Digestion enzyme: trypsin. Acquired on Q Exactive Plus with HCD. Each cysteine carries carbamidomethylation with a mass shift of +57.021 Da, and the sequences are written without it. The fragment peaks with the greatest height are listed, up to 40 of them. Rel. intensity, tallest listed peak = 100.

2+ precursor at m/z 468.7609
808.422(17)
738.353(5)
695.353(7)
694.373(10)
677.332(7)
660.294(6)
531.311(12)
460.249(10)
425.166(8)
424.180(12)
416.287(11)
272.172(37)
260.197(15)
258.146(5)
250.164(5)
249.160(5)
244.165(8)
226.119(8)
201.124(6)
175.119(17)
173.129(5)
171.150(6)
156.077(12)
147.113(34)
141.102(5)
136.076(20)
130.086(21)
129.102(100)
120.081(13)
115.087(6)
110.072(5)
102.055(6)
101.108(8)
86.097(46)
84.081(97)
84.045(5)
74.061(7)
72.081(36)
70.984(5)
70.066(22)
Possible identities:
* KNYDGVLK | secure
Mods: none | Calculated monoisotopic mass: 935.5076 Da | Precursor error: -0.4 ppm | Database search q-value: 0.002 | Observed mass: 935.507 Da | Residues the ladder does not order: G5-V6
Labelled peaks: y1-H2O at 129.102, immonium K-NH3 at 84.081, immonium L/I at 86.097, immonium V at 72.081, y1 at 147.113, y1-NH3 at 130.086, immonium Y at 136.076, y7 at 808.422, y2 at 260.197, y5 at 531.311, y4 at 416.287, y6 at 694.373, p-NH3 2+ at 460.249, a1 at 101.108, b2-NH3 at 226.119, b6 at 677.332, b6-NH3 at 660.294